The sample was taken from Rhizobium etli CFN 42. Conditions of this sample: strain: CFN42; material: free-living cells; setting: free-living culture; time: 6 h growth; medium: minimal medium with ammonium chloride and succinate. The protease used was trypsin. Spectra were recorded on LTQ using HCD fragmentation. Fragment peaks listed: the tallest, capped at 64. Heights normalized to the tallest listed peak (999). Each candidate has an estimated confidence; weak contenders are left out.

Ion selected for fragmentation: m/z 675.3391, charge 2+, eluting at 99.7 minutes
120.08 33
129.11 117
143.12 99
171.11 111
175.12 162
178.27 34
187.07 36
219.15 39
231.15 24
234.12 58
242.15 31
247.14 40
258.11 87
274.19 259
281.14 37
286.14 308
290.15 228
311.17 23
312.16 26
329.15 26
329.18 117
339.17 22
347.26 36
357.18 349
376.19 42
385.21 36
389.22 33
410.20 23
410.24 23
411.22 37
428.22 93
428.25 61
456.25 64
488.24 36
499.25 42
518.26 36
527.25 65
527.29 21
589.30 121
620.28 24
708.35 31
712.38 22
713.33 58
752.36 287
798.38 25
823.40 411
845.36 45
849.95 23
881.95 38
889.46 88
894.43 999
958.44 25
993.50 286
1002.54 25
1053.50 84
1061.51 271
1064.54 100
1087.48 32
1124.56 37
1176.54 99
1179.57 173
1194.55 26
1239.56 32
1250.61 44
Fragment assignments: 143.12 [a2]; 171.11 [b2]; 175.12 [y1]; 187.07 [int(AD)]; 242.15 [int(AVA)]; 258.11 [int(ADA)]; 274.19 [y2]; 286.14 [b3]; 329.18 [a4]; 339.17 [b4-18]; 357.18 [b4]; 389.22 [y3]; 428.25 [a5]; 456.25 [b5]; 518.26 [y4]; 527.29 [b6]; 589.30 [y5]; 752.36 [y6]; 823.40 [y7]; 894.43 [y8]; 993.50 [y9]; 1064.54 [y10]; 1179.57 [y11]; 1250.61 [y12]
First choice: VADAVAAYAEDVR
Confidence: 99%
Modifications: none
Chemical formula: C58H92N16O21
Precursor mass error: +1.0 ppm
Intensity explained: 67%
Cleavages seen: 12 of 12
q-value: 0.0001
Precursor neutral mass: 1348.664 Da